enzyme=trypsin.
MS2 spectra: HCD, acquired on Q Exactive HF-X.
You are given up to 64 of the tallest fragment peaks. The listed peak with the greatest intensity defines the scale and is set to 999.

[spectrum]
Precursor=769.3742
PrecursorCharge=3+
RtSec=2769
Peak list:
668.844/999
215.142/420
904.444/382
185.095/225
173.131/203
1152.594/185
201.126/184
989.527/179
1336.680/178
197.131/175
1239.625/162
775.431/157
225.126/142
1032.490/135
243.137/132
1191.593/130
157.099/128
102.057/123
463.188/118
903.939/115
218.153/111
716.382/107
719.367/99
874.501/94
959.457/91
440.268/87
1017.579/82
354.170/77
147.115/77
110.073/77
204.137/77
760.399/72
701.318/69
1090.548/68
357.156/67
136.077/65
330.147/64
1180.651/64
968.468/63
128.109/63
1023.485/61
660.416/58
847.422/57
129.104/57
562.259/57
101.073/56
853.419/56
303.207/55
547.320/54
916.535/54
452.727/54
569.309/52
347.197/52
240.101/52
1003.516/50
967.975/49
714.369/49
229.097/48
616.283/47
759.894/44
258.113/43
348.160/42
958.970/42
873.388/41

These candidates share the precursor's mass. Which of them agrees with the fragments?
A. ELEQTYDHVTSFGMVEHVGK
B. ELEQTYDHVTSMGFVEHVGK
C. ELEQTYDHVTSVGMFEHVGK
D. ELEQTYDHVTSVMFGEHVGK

C, ELEQTYDHVTSVGMFEHVGK.

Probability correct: 0.99
Labelled peaks: 215.142 = a2, 904.444 = y8, 225.126 = b2-H2O, 1032.490 = y18(2+), 243.137 = b2, 1191.593 = y11, 102.057 = a1, 903.939 = y16(2+), 716.382 = y6, 959.457 = y17-NH3(2+), 440.268 = y4, 354.170 = b3-H2O, 147.115 = y1, 110.073 = imm H, 204.137 = y2, 1090.548 = y10, 136.077 = imm Y, 968.468 = y17(2+) isotope, 1023.485 = y18-H2O(2+), 847.422 = y7, 129.104 = y1-H2O, 101.073 = imm Q, 853.419 = y15(2+), 303.207 = y3, 452.727 = y8(2+), 569.309 = y5, 1003.516 = y9, 967.975 = y17(2+), 714.369 = y13(2+), 958.970 = y17-H2O(2+)